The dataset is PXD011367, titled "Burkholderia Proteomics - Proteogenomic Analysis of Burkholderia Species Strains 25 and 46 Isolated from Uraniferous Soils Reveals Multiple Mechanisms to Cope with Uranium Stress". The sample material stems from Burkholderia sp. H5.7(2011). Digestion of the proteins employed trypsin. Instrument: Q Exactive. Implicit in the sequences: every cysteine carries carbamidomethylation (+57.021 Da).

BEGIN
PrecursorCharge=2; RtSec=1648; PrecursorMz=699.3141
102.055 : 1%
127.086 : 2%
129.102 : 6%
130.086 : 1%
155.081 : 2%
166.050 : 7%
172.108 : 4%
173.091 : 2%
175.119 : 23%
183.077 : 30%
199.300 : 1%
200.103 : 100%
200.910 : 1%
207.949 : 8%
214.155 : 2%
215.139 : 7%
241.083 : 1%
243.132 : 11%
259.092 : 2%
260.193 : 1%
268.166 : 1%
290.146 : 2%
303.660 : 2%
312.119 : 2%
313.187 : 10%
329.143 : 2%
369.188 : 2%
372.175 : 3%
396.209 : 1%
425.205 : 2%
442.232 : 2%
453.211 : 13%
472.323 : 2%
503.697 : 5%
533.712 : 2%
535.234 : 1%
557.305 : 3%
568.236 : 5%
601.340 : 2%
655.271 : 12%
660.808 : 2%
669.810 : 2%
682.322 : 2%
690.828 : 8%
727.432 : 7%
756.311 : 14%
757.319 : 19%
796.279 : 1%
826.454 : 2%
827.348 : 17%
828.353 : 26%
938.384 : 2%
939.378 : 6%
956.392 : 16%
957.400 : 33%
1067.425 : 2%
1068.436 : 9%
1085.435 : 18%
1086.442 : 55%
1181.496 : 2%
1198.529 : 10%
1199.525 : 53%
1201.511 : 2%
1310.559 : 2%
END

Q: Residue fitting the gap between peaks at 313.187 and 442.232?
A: Between the peaks lies a gap of 129.045, matching glutamate (E), for which the residue mass is 129.043.

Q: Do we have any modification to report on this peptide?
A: The answer is no.

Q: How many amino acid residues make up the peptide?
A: The peptide is 12 residues long.

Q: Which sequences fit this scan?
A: {"AQIEEATSDYDR": "99%"}

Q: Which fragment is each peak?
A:
102.055 → imm(E)
155.081 → AT-H2O internal
172.108 → a(2)
173.091 → AT internal
175.119 → y(1)
183.077 → b(2)-NH3
200.103 → b(2)
215.139 → IE-CO internal
241.083 → EE-H2O internal
243.132 → IE internal
259.092 → EE internal
290.146 → y(2)
313.187 → b(3)
372.175 → IEE internal
425.205 → b(4)-NH3
442.232 → b(4)
453.211 → y(3)
568.236 → y(4)
655.271 → y(5)
756.311 → y(6)
827.348 → y(7)
938.384 → y(8)-H2O
939.378 → y(8)-NH3
956.392 → y(8)
1067.425 → y(9)-H2O
1085.435 → y(9)
1181.496 → y(10)-NH3
1198.529 → y(10)